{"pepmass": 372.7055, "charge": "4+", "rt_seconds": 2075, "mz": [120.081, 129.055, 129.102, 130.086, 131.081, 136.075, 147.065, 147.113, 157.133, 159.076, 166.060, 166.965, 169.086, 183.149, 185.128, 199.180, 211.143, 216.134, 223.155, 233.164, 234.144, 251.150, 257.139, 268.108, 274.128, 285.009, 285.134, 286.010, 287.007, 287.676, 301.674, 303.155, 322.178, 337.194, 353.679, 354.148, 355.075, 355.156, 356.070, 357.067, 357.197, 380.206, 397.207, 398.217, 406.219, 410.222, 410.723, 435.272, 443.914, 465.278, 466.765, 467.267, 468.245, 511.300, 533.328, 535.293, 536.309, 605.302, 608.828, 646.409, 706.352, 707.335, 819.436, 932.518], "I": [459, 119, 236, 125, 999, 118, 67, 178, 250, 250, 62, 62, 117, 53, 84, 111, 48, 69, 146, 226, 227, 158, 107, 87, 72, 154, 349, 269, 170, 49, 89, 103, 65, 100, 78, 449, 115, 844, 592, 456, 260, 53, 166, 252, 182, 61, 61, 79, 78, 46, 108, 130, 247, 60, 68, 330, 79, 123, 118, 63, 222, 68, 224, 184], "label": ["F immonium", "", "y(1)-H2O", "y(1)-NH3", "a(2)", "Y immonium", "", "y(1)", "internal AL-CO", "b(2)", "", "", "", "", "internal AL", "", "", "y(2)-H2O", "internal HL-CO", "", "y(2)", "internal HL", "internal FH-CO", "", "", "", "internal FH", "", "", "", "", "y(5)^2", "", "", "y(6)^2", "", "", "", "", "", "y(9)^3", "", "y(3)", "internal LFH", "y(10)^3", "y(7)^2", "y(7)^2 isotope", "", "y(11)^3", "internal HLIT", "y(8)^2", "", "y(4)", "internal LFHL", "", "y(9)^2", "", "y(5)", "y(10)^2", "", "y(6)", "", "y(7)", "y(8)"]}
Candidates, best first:
1. SALFHLITHAYSK, probability 99%
PTMs: none
Molecular formula: C70H106N18O18
Calculated mass: 1486.7932 Da
Source protein: NAD(P)H-quinone oxidoreductase subunit 5, chloroplastic (ndhF, P56752)
Protein positions: 341-353
Protein's organism: Arabidopsis thaliana
Stretches of unproven order: S1-A2

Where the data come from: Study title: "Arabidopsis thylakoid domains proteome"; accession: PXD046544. The sample is from Arabidopsis thaliana. Recorded for this sample: strain: Col-0; genotype: wild type; material: thylakoid stroma lamellae fraction. Proteins were digested with trypsin. The instrument in this experiment was Q Exactive; ions were fragmented by HCD.